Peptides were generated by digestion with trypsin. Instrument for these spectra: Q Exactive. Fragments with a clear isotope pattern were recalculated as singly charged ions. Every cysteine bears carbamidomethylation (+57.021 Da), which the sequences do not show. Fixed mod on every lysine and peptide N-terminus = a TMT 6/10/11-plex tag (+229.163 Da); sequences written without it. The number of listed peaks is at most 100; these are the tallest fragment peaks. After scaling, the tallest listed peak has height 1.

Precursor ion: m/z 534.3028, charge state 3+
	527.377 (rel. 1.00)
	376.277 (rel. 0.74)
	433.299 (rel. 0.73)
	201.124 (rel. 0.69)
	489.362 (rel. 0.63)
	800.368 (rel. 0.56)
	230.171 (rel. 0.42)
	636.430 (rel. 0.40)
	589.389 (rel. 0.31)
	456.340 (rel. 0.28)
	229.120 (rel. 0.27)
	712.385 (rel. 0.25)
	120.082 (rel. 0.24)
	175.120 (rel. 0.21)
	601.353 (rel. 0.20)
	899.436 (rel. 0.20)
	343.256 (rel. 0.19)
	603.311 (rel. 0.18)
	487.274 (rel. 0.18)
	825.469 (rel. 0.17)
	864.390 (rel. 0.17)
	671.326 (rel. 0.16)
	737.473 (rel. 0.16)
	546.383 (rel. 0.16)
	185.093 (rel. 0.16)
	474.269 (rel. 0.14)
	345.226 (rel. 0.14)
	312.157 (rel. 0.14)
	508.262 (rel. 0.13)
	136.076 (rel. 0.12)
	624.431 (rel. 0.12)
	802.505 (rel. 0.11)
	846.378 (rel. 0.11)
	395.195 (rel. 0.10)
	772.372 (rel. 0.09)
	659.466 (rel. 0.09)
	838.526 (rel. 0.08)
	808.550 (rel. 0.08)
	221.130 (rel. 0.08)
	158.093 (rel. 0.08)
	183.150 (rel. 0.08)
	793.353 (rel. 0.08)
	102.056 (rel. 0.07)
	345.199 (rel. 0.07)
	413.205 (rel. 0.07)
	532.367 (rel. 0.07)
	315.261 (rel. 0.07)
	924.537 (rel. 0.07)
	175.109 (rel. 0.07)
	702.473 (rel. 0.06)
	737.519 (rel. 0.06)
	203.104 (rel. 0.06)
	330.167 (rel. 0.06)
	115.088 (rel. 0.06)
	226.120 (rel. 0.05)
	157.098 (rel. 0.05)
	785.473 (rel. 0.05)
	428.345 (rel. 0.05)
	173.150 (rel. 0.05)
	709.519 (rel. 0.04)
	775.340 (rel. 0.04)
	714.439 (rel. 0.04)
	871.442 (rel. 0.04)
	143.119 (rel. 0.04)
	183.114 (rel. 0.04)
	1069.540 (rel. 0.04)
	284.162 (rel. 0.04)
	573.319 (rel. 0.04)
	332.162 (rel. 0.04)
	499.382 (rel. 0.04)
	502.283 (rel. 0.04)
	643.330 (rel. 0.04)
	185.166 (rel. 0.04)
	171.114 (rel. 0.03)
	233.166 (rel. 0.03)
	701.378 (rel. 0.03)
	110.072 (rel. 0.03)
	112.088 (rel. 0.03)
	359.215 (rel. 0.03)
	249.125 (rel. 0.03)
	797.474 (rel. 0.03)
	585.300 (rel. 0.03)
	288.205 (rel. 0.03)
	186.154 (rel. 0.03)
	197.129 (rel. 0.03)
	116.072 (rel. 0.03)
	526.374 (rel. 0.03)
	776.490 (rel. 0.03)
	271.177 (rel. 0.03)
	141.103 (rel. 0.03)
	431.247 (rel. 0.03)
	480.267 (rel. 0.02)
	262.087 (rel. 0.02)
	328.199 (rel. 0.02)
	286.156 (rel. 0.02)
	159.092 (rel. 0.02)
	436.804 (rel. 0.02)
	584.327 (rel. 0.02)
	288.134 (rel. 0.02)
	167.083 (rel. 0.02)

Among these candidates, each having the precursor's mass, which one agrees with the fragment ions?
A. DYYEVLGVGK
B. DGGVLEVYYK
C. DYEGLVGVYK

Choose A, DYYEVLGVGK.

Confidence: 99%
Assigned peaks: 102.056: imm(E), 136.076: imm(Y), 230.171: tag ion, 345.199: b1, 376.277: y1, 433.299: y2, 480.267: a2, 508.262: b2, 532.367: y3, 589.389: y4, 643.330: a3, 671.326: b3, 702.473: y5, 772.372: a4, 800.368: b4, 871.442: a5, 899.436: b5, 1069.540: b7